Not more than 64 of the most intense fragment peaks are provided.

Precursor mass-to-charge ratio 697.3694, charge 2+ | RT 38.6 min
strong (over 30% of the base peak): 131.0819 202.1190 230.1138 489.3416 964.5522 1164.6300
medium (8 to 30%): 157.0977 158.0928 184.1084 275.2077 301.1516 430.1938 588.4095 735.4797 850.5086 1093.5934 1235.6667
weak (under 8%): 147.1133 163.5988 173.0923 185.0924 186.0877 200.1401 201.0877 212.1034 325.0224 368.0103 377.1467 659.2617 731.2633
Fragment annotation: 147.1133 = y(1) +K, 275.2077 = y(2) +K, 489.3416 = y(4) +TL, 588.4095 = y(5) +V, 735.4797 = y(6) +F, 850.5086 = y(7) +D, 964.5522 = y(8) +N, 1093.5934 = y(9) +E, 1164.6300 = y(10) +A, 1235.6667 = y(11) +A, 230.1138 = b(2) +[Carbamidomethyl]-TA, 301.1516 = b(3) +A, 430.1938 = b(4) +E, 659.2617 = b(6) +ND, 212.1034 = b(2)-H2O, 131.0819 = a(1), 202.1190 = a(2), 173.0923 = internal-AE-CO, 201.0877 = internal-AE, 377.1467 = internal-NDF
Proposed sequence: [Carbamidomethyl]-TAAENDFVTLKK
Conf.: probable, 85%
Alternative assignments: none
PTMs: carbamidomethylation on the N-terminus
Elemental formula: C61H100N16O21
Monoisotopic mass: 1392.7249 Da
Error: -0.5 ppm
Backbone bonds with an ion: 10 of 11
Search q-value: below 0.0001
Protein match: Keratin, type II cytoskeletal 2 epidermal (KRT2, P35908)
Protein positions: 276-287
Measured neutral mass: 1392.724 Da

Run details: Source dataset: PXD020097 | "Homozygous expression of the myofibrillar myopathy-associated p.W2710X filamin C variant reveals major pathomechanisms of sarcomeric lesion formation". Sample: Mus musculus. Proteins were subjected to digestion with trypsin. Instrument of acquisition: Q Exactive.